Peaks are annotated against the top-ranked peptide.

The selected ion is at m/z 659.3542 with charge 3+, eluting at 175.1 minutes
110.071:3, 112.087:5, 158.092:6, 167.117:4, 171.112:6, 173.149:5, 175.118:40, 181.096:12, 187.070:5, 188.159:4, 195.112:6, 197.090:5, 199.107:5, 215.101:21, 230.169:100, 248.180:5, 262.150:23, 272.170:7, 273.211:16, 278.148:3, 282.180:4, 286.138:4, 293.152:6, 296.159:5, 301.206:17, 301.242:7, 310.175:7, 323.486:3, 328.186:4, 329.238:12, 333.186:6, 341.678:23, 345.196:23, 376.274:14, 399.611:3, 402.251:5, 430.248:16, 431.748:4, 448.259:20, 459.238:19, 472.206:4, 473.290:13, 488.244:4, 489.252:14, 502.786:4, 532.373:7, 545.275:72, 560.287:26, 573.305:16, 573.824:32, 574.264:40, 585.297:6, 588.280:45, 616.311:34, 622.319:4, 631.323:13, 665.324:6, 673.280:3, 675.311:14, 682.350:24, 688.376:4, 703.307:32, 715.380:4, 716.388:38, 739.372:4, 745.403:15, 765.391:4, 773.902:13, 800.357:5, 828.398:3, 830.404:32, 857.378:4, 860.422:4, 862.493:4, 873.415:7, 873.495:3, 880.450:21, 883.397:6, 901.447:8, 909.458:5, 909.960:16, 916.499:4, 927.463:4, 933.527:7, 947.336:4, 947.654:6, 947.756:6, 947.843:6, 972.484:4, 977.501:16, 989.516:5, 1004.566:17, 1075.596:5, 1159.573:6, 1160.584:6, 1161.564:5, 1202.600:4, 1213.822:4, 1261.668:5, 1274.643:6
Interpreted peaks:
m/z 175.118: y1
m/z 532.373: y2
m/z 862.493: y5
m/z 431.748: y5 2+
m/z 933.527: y6
m/z 1004.566: y7
m/z 502.786: y7 2+
m/z 1075.596: y8
m/z 573.824: y9 2+
m/z 1261.668: y10
m/z 716.388: y12 2+
m/z 773.902: y13 2+
m/z 301.206: b1
m/z 430.248: b2
m/z 545.275: b3
m/z 616.311: b4
m/z 715.380: b5
m/z 830.404: b6
m/z 901.447: b7
m/z 972.484: b8
m/z 158.092: y1-NH3
m/z 916.499: y6-NH3
m/z 765.391: y13-NH3 2+
m/z 273.211: a1
m/z 402.251: a2
m/z 286.138: DAV internal
m/z 688.376: SNEK[+229.1629] internal
m/z 112.087: Imm-R-NH3
m/z 230.169: intact tag
Top hit: [+229.1629]-AEDAVDAAAASNEK[+229.1629]R (99%)
PTMs: a TMT 6/10/11-plex tag on the N-terminus and a TMT 6/10/11-plex tag on K14; Elemental formula: C76[13C]8H140N22[15N]2O30; Monoisotopic mass: 1975.0376 Da; Share of listed intensity explained: 42%; Bond coverage: 12 of 14; Protein's organism: Chlamydomonas reinhardtii

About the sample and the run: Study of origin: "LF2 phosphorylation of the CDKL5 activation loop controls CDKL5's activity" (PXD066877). The biological material was derived from Chlamydomonas reinhardtii. The sample: method: TMT 6-plex, Q Exactive Plus. Cleaved with trypsin. MS2 fragmentation method: HCD.